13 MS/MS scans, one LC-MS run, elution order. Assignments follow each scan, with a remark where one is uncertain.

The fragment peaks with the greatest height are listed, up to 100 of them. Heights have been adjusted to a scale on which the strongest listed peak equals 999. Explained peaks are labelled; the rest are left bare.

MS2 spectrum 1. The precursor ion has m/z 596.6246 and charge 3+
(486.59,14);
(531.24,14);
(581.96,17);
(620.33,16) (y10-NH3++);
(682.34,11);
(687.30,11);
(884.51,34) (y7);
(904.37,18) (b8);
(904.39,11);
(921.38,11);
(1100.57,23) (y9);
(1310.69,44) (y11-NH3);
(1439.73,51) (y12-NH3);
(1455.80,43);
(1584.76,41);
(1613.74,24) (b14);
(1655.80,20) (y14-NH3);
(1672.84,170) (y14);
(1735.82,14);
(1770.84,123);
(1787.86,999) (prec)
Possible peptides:
1. N[Deamidated]SEEARTDRPSQQLR | likely, 65%
2. another sequence or form | long shot, 35%

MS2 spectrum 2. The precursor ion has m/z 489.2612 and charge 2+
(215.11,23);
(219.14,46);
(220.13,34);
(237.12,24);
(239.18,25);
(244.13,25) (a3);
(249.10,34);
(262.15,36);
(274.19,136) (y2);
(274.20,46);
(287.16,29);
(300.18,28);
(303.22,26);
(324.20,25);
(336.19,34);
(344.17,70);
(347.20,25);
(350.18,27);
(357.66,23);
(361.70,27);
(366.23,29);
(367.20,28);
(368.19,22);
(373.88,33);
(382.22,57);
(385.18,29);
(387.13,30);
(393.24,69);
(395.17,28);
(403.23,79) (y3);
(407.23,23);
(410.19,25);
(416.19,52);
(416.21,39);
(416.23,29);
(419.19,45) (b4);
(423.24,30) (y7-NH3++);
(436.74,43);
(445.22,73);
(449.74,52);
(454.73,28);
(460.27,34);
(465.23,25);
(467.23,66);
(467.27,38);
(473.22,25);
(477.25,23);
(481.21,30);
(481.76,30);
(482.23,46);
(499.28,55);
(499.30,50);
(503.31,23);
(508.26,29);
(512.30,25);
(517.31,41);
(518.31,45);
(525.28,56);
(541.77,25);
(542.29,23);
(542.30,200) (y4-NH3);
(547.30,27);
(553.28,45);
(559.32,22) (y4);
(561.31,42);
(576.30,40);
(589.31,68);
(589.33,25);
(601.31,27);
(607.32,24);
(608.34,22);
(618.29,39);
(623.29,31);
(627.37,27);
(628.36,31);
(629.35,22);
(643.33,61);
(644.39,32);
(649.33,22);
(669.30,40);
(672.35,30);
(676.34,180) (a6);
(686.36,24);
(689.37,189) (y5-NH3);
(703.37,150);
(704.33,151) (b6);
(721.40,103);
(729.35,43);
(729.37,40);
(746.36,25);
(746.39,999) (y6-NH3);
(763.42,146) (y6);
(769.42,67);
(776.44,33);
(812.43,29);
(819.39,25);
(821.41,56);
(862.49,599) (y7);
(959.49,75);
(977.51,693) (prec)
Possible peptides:
1. DVGFREVR | very likely, 95%
Chemical formula: C42H68N14O13
Precursor error: -1.2 ppm
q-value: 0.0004
Protein's organism: Escherichia coli
Peptide ends: one end was not made by the enzyme

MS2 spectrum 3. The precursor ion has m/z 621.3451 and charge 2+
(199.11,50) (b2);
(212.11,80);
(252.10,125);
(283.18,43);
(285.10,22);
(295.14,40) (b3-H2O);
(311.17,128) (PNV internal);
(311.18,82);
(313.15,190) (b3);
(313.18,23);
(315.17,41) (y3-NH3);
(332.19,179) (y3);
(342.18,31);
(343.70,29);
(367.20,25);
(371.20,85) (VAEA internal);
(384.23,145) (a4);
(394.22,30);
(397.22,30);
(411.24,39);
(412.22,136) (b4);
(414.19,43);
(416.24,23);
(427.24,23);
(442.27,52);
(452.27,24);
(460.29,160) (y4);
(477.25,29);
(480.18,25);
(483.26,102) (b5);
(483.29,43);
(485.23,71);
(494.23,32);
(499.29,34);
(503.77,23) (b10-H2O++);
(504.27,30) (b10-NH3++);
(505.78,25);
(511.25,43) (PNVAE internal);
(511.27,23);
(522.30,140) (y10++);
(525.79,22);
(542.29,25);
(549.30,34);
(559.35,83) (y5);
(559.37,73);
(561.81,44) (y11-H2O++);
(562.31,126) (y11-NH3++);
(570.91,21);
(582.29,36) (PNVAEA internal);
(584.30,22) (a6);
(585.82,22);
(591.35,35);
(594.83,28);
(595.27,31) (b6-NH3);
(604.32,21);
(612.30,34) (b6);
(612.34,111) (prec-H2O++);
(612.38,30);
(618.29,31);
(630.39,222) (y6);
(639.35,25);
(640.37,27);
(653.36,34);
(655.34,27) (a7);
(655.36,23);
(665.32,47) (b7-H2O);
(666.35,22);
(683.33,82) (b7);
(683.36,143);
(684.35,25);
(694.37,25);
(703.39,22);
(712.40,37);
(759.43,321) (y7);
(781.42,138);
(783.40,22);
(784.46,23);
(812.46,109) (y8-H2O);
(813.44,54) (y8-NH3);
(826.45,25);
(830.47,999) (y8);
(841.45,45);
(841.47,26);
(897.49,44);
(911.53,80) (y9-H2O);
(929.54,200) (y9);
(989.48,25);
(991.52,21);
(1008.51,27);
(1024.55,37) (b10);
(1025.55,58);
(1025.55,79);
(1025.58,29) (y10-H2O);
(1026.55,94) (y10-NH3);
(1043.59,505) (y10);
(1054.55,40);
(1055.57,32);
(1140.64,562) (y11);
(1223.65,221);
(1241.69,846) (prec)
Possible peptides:
1. TPNVAEAVKNAK | near certain, 99%
Chemical formula: C53H92N16O18
Precursor error: -1.5 ppm
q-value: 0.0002
Protein's organism: Escherichia coli
Peptide ends: one end was not made by the enzyme

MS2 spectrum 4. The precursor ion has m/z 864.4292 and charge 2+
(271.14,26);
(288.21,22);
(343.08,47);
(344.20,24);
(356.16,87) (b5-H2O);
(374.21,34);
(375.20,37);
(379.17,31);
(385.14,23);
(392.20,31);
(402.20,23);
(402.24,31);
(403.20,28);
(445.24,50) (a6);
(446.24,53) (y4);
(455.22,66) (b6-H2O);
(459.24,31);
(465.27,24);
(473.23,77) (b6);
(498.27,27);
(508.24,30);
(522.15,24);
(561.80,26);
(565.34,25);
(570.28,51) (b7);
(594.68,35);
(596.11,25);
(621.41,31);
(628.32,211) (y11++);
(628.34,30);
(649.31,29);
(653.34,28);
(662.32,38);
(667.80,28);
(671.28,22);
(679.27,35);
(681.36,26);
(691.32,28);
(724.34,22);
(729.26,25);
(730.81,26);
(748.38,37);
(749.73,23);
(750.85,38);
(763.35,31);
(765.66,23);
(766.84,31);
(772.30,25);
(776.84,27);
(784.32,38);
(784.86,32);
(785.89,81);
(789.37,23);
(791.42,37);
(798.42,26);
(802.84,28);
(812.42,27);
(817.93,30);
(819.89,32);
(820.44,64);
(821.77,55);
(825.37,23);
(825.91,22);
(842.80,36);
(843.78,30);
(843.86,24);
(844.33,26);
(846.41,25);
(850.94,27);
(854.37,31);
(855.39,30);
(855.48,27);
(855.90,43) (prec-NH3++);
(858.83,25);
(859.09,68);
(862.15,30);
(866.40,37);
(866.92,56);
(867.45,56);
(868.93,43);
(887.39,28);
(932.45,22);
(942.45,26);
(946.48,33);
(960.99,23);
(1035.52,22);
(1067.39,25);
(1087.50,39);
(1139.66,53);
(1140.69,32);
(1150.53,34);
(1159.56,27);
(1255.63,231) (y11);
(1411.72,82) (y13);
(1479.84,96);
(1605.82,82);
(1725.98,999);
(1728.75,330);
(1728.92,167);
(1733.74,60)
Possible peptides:
1. SAASGVPQVENLENKGQ | toss-up, 50%
2. another sequence or form | toss-up, 50%

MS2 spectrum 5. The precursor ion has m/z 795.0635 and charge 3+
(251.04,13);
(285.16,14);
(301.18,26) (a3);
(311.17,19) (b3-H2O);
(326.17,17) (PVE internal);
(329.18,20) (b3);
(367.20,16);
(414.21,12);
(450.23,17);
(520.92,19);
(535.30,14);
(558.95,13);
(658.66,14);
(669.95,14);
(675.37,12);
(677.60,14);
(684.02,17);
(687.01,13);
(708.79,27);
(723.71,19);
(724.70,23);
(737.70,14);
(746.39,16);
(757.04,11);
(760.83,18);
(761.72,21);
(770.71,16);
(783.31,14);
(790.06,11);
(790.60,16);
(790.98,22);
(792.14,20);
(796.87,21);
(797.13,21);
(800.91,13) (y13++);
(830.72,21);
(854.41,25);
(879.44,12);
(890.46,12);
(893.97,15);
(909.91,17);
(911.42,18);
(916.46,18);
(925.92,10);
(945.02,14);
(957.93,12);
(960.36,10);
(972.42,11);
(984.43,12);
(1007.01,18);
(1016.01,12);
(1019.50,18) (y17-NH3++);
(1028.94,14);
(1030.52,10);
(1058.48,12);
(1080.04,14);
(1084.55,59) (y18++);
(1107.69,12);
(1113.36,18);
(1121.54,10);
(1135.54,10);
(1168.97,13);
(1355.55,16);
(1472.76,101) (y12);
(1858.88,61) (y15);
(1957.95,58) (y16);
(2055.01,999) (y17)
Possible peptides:
1. NTIPVEEQPEYPGNLELERR | very likely, 90%
Chemical formula: C103H163N29O36
Precursor error: -5.4 ppm
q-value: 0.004
Protein's organism: Escherichia coli
Peptide ends: one end was not made by the enzyme

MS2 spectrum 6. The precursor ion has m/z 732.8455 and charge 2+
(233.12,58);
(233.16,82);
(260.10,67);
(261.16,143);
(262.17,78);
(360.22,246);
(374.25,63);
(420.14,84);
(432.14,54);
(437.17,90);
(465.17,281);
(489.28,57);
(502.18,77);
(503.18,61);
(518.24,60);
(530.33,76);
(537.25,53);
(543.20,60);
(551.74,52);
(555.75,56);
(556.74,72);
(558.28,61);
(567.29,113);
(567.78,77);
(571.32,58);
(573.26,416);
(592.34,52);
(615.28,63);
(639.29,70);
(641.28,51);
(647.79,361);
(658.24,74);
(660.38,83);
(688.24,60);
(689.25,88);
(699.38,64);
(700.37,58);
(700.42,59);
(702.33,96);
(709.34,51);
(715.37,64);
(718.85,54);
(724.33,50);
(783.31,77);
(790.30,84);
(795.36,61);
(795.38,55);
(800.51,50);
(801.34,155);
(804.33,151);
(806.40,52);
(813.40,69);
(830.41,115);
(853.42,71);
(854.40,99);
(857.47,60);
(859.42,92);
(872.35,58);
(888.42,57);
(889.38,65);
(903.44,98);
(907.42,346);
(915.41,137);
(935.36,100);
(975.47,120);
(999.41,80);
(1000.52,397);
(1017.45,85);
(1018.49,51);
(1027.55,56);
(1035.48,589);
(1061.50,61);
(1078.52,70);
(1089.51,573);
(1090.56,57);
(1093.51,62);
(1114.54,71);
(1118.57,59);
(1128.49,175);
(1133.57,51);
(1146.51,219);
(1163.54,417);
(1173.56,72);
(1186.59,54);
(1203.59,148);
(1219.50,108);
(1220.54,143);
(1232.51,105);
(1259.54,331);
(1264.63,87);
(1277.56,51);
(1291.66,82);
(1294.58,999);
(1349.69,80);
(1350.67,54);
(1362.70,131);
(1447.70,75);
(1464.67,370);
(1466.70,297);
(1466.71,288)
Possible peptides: not identified

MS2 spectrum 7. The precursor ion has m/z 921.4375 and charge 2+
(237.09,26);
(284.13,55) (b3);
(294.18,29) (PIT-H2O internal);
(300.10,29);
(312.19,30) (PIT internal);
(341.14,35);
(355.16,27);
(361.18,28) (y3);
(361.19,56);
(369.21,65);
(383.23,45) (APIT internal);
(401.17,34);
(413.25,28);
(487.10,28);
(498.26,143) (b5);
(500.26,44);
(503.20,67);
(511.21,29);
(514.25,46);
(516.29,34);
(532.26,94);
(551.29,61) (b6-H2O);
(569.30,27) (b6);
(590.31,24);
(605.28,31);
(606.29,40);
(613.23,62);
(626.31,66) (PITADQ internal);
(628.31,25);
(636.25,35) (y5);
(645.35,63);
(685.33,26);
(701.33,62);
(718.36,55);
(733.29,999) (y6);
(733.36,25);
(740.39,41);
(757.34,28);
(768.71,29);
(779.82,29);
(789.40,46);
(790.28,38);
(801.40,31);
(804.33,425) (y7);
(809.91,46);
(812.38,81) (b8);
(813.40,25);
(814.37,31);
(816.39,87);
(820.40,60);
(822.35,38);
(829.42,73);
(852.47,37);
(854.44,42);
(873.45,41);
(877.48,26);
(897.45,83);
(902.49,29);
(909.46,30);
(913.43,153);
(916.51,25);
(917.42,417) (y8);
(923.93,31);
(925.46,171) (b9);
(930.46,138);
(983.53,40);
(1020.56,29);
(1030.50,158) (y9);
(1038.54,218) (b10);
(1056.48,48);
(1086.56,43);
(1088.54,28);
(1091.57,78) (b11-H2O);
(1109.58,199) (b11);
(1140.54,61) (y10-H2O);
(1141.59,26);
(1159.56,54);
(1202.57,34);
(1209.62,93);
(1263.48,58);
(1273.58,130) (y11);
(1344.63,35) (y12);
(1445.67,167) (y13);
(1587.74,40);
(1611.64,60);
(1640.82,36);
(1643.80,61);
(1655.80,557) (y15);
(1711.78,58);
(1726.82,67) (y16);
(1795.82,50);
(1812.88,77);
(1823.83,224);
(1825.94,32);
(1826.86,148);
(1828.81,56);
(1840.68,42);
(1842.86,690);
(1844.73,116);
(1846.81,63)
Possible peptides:
1. DAPITADQLLAPC[Carbamidomethyl]DGER | near certain, 99%
Chemical formula: C76H124N22O29S
Precursor error: -1.1 ppm
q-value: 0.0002
Protein's organism: Escherichia coli
Peptide ends: one end was not made by the enzyme

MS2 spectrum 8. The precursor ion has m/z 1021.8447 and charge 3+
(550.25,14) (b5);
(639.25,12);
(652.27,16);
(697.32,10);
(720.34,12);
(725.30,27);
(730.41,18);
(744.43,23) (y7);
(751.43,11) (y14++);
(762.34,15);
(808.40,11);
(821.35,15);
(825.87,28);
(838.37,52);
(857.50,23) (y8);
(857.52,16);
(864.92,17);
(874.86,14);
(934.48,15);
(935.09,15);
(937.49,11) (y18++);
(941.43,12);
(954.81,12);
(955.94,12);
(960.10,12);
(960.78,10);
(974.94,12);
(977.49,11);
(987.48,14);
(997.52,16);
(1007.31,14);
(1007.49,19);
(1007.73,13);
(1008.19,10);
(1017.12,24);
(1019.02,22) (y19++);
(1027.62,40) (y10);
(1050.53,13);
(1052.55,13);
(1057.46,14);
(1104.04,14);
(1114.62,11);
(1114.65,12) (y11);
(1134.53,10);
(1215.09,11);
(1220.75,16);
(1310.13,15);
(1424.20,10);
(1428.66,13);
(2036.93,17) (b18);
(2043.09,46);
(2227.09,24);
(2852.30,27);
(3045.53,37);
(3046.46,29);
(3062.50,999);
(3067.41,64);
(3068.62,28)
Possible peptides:
1. ALDSYDKAYYVGTDSK[Carbamyl]ESGIIQGDLIAK | long shot, 10%
2. ALDSYDK[Carbamyl]AYYVGTDSKESGIIQGDLIAK | long shot, 10%
3. [Carbamyl]-ALDSYDKAYYVGTDSKESGIIQGDLIAK | long shot, 5%
4. another sequence or form | likely, 75%
These differ only in where the modification sits.

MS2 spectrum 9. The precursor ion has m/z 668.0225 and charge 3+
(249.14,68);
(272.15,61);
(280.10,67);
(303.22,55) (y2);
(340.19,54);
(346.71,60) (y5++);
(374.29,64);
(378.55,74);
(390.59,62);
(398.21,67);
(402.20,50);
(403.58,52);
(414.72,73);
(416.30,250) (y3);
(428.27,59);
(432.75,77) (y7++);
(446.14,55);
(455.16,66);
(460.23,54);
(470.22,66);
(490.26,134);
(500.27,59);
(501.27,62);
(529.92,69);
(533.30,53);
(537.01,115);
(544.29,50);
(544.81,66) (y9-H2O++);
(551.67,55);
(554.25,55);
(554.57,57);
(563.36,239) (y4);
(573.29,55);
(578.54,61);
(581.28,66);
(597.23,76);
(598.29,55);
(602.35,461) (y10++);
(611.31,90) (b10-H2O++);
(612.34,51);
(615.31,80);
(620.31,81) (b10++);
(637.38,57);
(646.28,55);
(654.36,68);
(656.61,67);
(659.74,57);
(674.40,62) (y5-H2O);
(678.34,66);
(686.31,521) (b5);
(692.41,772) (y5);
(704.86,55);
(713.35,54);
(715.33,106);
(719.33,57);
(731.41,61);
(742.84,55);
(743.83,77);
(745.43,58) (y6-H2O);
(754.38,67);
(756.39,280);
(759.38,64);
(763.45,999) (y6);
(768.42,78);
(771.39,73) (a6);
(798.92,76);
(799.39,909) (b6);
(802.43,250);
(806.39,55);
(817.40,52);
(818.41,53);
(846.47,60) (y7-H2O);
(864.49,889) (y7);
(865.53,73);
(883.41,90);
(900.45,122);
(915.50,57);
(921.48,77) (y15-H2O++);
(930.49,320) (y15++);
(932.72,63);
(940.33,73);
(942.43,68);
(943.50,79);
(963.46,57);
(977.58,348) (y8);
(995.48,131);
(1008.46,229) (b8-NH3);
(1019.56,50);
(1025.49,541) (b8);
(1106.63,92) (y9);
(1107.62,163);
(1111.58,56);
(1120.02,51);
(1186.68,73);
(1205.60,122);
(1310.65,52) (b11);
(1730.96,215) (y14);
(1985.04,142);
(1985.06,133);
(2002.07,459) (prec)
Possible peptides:
1. [Carbamyl]-VEERELPELTAEFIKR | very likely, 85%
2. another sequence or form | long shot, 15%
Chemical formula: C88H144N24O29
Precursor error: -3.7 ppm
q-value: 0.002
Protein's organism: Escherichia coli

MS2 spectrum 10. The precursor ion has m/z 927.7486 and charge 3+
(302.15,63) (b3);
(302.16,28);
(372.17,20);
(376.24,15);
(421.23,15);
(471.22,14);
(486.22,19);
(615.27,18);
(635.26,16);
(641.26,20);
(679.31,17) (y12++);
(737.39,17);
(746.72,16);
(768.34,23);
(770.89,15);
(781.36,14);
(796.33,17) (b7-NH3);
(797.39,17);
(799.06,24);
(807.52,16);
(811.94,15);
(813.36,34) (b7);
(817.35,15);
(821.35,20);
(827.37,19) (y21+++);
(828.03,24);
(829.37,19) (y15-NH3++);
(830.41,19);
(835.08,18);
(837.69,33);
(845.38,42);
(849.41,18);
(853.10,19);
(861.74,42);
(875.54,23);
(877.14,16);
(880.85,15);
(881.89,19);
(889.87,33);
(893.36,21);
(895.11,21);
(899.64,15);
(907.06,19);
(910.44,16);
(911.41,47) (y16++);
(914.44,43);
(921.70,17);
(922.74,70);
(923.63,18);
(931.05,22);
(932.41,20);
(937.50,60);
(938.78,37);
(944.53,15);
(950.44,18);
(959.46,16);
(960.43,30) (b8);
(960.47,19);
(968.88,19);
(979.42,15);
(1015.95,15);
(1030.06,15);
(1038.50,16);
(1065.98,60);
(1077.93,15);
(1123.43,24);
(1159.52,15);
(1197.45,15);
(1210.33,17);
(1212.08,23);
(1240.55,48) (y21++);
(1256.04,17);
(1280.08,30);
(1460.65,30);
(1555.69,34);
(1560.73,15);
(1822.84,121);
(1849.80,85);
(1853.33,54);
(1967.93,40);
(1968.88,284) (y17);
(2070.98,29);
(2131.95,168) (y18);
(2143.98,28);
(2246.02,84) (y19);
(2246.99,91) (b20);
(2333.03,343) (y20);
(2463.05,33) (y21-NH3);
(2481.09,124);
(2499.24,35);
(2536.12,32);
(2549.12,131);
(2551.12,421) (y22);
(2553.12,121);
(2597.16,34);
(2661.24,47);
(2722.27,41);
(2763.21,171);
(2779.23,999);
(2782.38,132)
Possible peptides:
1. MVAFSNYFFDTTQGHSQIN[Deamidated]GC[Carbamidomethyl]TVR | likely, 75%
2. another sequence or form | long shot, 25%

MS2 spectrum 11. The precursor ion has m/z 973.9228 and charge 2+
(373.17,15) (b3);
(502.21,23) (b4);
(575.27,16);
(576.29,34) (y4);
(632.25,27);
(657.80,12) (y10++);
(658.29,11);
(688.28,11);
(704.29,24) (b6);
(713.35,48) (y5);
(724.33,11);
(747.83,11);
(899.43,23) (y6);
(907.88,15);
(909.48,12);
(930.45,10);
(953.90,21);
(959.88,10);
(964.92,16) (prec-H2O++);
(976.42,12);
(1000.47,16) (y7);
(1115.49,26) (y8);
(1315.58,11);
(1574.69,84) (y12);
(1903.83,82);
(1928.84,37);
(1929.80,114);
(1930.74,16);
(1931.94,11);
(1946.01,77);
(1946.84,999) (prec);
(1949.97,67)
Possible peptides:
1. [Carbamyl]-TLDEMAQDTWHWQSR | very likely, 85%
2. another sequence or form | long shot, 15%
Chemical formula: C83H119N25O28S
Precursor error: -3.4 ppm
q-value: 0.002
Protein's organism: Escherichia coli

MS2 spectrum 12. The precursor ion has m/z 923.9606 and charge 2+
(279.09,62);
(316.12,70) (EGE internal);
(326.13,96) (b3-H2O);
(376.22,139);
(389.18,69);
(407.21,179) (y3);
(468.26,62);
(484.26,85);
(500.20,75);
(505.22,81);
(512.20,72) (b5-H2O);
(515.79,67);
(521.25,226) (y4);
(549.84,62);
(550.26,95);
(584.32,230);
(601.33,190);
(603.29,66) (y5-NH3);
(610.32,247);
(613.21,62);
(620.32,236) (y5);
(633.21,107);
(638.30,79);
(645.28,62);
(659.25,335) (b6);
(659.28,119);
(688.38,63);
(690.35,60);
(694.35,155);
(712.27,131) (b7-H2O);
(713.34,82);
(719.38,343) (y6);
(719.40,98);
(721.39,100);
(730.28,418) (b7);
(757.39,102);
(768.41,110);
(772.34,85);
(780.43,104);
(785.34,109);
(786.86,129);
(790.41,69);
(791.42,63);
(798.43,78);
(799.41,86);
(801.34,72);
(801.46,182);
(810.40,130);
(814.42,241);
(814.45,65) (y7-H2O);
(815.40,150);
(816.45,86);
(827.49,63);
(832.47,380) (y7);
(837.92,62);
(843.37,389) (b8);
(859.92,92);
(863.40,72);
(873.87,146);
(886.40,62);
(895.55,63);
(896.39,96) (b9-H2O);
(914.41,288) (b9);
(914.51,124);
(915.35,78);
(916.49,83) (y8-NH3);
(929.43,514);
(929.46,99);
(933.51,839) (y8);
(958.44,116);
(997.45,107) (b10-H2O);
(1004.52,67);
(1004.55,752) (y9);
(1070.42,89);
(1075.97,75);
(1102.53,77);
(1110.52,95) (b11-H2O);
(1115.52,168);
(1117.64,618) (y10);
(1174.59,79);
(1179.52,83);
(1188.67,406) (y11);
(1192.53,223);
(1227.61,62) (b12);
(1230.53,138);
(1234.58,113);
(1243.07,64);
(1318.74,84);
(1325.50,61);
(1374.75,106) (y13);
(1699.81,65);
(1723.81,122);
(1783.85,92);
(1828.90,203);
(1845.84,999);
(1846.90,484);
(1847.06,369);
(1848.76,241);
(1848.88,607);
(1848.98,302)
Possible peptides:
1. EDVEGEALATLVVNTMR | near certain, 99%
Chemical formula: C77H131N21O29S
Precursor error: -4.1 ppm
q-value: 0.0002
Protein's organism: Escherichia coli
Peptide ends: one end was not made by the enzyme

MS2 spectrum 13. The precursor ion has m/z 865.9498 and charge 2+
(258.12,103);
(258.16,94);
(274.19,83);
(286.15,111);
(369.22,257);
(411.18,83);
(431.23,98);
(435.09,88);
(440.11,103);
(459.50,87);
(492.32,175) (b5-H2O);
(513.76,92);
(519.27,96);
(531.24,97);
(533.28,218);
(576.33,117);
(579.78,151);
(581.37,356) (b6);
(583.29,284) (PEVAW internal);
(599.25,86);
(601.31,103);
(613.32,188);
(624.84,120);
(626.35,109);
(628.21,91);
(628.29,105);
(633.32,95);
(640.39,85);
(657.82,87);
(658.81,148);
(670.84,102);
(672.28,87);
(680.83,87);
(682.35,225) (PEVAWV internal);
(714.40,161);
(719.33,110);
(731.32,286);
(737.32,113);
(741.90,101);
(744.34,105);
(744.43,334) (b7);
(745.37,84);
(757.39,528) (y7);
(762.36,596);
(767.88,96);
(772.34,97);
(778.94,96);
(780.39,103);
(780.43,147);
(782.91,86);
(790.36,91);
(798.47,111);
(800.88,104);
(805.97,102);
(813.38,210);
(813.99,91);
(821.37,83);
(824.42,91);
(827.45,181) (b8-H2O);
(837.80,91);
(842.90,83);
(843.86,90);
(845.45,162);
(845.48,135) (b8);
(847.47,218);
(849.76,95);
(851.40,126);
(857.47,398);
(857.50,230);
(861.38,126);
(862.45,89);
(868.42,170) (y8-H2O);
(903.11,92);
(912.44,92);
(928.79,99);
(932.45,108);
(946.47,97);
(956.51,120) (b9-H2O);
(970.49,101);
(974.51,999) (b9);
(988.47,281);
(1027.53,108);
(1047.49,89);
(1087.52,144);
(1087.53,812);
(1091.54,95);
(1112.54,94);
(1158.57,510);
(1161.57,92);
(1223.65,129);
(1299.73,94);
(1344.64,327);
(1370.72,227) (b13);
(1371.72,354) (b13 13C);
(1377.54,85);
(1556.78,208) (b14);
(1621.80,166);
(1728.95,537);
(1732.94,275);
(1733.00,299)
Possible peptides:
1. VIPSIAYTEPEVAWVG | very likely, 90%
Chemical formula: C82H123N17O24
Precursor error: -4.4 ppm
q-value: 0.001
Protein's organism: Escherichia coli
Peptide ends: one end was not made by the enzyme

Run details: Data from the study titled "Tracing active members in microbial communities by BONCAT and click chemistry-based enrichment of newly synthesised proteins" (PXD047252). The study's record names Saccharomyces cerevisiae and Escherichia coli str. K-12 substr. W3110. The study develops a workflow to enrich newly synthesised proteins labelled by BONCAT (azidohomoalanine) using click chemistry and streptavidin affinity capture for metaproteomics. It was tested on a mixture of AHA-labelled E. coli shifted from glucose to lactose and unlabelled yeast. It was then applied to a laboratory biogas reactor community shifted from glucose to ethanol. Experimental condition: extract: newly synthesised protein eluate (amino acid-blocked streptavidin beads). The protease used was trypsin. Instrument used: Bruker Daltonics timsTOF series.